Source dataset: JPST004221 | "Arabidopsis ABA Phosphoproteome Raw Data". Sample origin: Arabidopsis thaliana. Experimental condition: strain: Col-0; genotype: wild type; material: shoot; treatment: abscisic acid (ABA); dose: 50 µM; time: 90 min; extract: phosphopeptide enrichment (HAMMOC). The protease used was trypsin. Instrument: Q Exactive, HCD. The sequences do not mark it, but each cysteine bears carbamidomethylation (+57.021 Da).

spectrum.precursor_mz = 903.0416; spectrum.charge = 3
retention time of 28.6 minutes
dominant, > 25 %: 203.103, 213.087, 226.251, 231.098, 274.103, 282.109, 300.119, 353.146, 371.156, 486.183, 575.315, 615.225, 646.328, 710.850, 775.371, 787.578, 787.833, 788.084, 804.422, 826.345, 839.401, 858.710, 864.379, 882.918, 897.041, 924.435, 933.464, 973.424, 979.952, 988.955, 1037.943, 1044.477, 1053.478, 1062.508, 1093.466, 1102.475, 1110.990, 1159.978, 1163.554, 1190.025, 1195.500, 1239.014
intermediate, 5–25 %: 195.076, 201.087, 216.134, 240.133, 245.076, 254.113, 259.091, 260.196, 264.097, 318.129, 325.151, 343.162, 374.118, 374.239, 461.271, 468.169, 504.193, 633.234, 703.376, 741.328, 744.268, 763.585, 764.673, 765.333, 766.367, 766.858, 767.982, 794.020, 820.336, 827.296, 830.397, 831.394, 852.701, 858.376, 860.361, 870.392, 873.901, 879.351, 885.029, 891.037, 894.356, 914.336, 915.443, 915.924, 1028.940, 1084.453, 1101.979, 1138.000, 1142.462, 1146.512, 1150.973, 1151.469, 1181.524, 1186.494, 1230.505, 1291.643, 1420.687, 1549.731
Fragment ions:
260.196	y2
374.239	y3
461.271	y4
575.315	y5
703.376	y6
804.422	y7
933.464	y8
1062.508	y9
1163.554	y10
1291.643	y11
646.328	y11^2+
1420.687	y12
710.850	y12^2+
1549.731	y13
775.371	y13^2+
839.401	y14^2+
882.918	y15^2+
973.424	y16^2+
1037.943	y17^2+
1102.475	y18^2+
1159.978	y19^2+
1195.500	y20^2+
1239.014	y21^2+
826.345	y21^3+
231.098	b2
318.129	b3
504.193	b5
633.234	b6
915.443	y8-H2O
766.367	y13-H2O^2+
766.858	y13-NH3^2+
830.397	y14-H2O^2+
873.901	y15-H2O^2+
924.435	y16-H3PO4^2+
988.955	y17-H3PO4^2+
1028.940	y17-H2O^2+
1053.478	y18-H3PO4^2+
1093.466	y18-H2O^2+
1110.990	y19-H3PO4^2+
1150.973	y19-H2O^2+
1151.469	y19-NH3^2+
1186.494	y20-H2O^2+
1190.025	y21-H3PO4^2+
1230.505	y21-NH3^2+
213.087	b2-H2O
300.119	b3-H2O
371.156	b4-H2O
486.183	b5-H2O
615.225	b6-H2O
744.268	b7-H2O
203.103	a2
870.392	precursor-H3PO4^3+
897.041	precursor-H2O^3+
245.076	internal DE
259.091	internal EE
274.103	internal SAD
374.118	internal DEE
Top hit: ETSADEET[+79.9663]SQEEKTEETQNSNLK
Posterior probability: 80%
Other candidates: ETSADEETS[+79.9663]QEEKTEETQNSNLK 20%
The site of the modification is ambiguous.
Taxon: Arabidopsis thaliana